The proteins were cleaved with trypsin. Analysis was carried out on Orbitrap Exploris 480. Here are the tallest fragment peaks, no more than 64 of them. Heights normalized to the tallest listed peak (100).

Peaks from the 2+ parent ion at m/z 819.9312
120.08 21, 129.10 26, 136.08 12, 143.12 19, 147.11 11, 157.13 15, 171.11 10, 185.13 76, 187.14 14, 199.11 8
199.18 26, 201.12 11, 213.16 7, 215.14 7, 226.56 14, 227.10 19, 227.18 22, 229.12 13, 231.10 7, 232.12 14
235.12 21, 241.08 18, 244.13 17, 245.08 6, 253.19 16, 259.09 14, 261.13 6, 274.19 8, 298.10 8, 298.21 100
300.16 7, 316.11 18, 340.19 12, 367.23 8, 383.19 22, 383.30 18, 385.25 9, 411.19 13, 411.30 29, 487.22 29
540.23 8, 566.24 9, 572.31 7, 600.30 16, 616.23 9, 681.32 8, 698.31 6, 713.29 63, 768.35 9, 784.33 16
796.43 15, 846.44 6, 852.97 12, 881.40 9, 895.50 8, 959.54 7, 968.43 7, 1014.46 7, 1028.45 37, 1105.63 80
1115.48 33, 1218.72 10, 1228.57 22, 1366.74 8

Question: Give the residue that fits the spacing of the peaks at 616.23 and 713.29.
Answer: The observed gap, 97.06, agrees with the residue mass of proline (P), 97.05.

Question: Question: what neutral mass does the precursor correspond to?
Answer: Take the m/z, subtract 1.00728, multiply what remains by 2, and you get 1637.848 Da.

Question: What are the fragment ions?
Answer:
ion	m/z
y5	616.23
y6 +P	713.29
y7 +A	784.33
y9 +PF	1028.45
y10 +S	1115.48
y11 +I	1228.57
b2 +IA	185.13
b3 +L	298.21
b4 +I	411.30
y2-H2O	259.09
a2	157.13
a4	383.30
internal-PHMAE	566.24
internal-PFAPHM	681.32
Imm-F	120.08

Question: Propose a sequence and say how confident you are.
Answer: IALIISPFAPHMAEE [high]

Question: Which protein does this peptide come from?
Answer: Leucine--tRNA ligase (leuS, H9U9L7), residues 717 to 731.

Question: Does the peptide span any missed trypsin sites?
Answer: No.